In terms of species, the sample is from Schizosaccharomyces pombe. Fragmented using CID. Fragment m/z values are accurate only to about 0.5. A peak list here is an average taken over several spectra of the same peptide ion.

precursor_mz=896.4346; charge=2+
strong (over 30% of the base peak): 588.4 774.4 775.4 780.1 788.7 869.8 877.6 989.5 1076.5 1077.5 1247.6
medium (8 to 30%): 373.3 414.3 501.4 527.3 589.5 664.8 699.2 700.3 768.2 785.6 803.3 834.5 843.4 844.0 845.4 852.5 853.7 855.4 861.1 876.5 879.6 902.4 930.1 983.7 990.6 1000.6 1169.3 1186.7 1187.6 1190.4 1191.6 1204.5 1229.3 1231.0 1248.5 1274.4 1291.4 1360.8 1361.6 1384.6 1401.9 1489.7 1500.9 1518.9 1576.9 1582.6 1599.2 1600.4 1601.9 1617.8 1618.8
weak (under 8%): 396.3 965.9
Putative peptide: SQSELGNSSGAWSQVVR
Posterior probability: 99%
PTMs: none | Calculated mass: 1790.8547 Da | Bonds covered: 13 of 16 | Taxon: Schizosaccharomyces pombe
Ions assigned: 373.3 y3, 501.4 y4, 527.3 b5-H2O, 588.4 y5, 589.5 y5 iso1, 699.2 b7-NH3, 774.4 y6, 775.4 y6 iso1, 780.1 y15-H2O++, 788.7 y15++, 803.3 b8, 845.4 y7, 902.4 y8, 989.5 y9, 990.6 y9 iso1, 1076.5 y10, 1077.5 y10 iso1, 1204.5 b12, 1247.6 y12, 1248.5 y12 iso1, 1291.4 b13, 1360.8 y13, 1489.7 y14, 1576.9 y15, 1617.8 b16, 1618.8 b16 iso1